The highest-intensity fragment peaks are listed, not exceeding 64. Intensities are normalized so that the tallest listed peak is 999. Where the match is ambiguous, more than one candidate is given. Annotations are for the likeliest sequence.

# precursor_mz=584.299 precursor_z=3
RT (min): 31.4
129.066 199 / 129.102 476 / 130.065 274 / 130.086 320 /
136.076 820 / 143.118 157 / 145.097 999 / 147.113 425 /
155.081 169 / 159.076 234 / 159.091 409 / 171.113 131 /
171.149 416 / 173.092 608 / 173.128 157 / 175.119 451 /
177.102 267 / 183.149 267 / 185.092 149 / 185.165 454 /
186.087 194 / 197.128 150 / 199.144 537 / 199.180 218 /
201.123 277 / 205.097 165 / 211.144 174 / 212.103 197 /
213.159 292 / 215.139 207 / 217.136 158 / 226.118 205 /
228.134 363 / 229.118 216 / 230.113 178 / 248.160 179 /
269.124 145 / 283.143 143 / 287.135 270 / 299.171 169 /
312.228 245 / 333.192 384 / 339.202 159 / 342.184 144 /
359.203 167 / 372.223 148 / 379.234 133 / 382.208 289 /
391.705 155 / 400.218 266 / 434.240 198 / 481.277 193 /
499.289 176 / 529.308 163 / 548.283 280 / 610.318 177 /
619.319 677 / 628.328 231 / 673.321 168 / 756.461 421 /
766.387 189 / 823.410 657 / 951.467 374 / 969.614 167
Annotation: y1 = 147.113, y2 = 333.192, y3 = 434.240, y4 = 548.283, y5 = 619.319, y6 = 766.387, y7 = 823.410, y9 = 951.467, b2 = 173.092, b3 = 230.113, b4 = 287.135, b5 = 400.218, b6 = 499.289, b7 = 628.328, y1-H2O = 129.102, y1-NH3 = 130.086, b2-H2O = 155.081, b3-H2O = 212.103, b4-H2O = 269.124, b5-H2O = 382.208, b6-H2O = 481.277, b7-H2O = 610.318, a2 = 145.097, a5 = 372.223, int AG = 129.066, int GL-CO = 143.118, int TG = 159.076, int GL = 171.113, int GF-CO = 177.102, int LV-CO = 185.165, int AN = 186.087, int VE-CO = 201.123, int GF = 205.097, int LV = 213.159, int GGL = 228.134, int VE = 229.118, int AGGL = 299.171, imm. W = 159.091
Best match: TAGGLVEATGAGFANTWK - firm, 99%
Modified residues: none | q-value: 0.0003 | Observed mass: 1749.875 Da | Residues whose order the peaks leave open: T1-A2, A8-T9, G10-A11

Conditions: Proteolytic enzyme: trypsin. Run on Q Exactive, fragmented with HCD.